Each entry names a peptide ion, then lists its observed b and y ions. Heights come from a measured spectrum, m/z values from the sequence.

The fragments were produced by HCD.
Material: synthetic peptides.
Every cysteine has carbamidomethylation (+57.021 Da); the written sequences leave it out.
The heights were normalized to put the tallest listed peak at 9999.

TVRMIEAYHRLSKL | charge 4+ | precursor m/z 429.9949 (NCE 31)
132.102: 8398 y1 / 179.116: 2400 b3^2 / 201.123: 1700 b2 / 244.636: 1800 b4^2 / 260.197: 4399 y2 / 329.863: 900 y8^3 / 347.229: 900 y3 / 357.224: 7997 b3 / 377.240: 5297 y6^2 / 458.772: 4099 y7^2 /
488.265: 6699 b4 / 494.290: 9101 y8^2 / 506.285: 7900 y12^3 / 529.293: 1100 b13^3 / 539.308: 9999 y13^3 / 558.812: 7402 y9^2 / 601.349: 3601 b5 / 615.354: 1700 y10^2 / 616.414: 900 y5 / 629.330: 1600 b10^2 /
729.388: 900 b12^2 / 730.392: 2400 b6 / 753.473: 2800 y6 / 801.429: 1000 b7 / 916.536: 1300 y7

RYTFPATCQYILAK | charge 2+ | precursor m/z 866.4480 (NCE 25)
147.113: 4284 y1 / 218.150: 7143 y2 / 331.234: 5712 y3 / 444.318: 1428 y4 / 563.261: 2856 b9^2 / 568.288: 2856 b4 / 644.793: 9999 b10^2 / 701.335: 5712 b11^2 / 757.877: 2856 b12^2 / 793.395: 1428 b13^2 /
837.425: 2856 b7 / 1125.515: 4284 b9 / 1288.578: 5712 b10 / 1401.662: 5712 b11 / 1514.746: 4284 b12 / 1585.783: 2856 b13

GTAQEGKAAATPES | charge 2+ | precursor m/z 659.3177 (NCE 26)
159.076: 100 b2 / 235.092: 200 y2 / 332.145: 9999 y3 / 358.172: 300 b4 / 433.193: 1200 y4 / 487.215: 300 b5 / 493.749: 200 b11^2 / 672.331: 100 b7 / 743.368: 200 b8 / 814.405: 400 b9 /
831.421: 400 y9 / 885.442: 500 b10 / 960.463: 200 y10 / 986.490: 1800 b11